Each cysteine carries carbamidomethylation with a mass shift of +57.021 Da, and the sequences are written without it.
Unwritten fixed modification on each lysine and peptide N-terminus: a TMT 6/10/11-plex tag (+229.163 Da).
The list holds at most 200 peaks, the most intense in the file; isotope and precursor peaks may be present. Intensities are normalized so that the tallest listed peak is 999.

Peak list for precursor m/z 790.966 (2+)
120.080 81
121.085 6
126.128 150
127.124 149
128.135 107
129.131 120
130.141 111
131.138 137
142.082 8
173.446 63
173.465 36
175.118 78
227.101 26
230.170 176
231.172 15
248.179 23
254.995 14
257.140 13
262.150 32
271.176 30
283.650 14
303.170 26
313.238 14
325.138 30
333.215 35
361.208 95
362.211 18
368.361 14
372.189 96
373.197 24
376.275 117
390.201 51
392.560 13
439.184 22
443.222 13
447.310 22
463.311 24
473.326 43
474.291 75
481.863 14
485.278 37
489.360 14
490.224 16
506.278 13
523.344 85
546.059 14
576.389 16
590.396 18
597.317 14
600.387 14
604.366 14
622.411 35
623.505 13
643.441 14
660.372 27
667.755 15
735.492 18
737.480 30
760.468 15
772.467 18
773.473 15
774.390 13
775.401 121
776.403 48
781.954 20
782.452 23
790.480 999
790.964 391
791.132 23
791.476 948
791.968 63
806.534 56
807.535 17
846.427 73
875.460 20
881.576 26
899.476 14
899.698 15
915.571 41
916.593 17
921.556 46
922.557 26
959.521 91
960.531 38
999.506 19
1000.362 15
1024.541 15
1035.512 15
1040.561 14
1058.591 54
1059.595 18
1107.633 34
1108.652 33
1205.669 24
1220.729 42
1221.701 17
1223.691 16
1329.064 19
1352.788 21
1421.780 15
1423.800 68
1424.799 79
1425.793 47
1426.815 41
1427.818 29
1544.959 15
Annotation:
120.080,immonium F
121.085,immonium F iso1
126.128,reporter ion
127.124,reporter ion
128.135,reporter ion
129.131,reporter ion
130.141,reporter ion
131.138,reporter ion
230.170,tag ion
231.172,tag ion iso1
333.215,a(1)
361.208,b(1)
362.211,b(1) iso1
376.275,y(1)
474.291,b(2)
523.344,y(2)
622.411,y(3)
660.372,b(3)
735.492,y(4)
775.401,b(4)
776.403,b(4) iso1
781.954,precursor-H2O^2+
782.452,precursor-NH3^2+
790.964,precursor^2+
806.534,y(5)
807.535,y(5) iso1
846.427,b(5)
921.556,y(6)
922.557,y(6) iso1
959.521,b(6)
960.531,b(6) iso1
1040.561,b(7)-H2O
1058.591,b(7)
1059.595,b(7) iso1
1107.633,y(7)
1205.669,b(8)
1220.729,y(8)
Best match: MLWDALVFK 99%
Formula: C71[13C]8H123N13[15N]2O16S
Backbone bonds with an ion: 8 of 8
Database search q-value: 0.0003
Neutral mass: 1579.917 Da

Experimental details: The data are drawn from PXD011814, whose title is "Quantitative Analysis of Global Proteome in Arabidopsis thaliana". Source organism: Arabidopsis thaliana. Sample conditions: material: seedling. For digestion, trypsin was used. Fragment spectra were generated by HCD and measured on Q Exactive.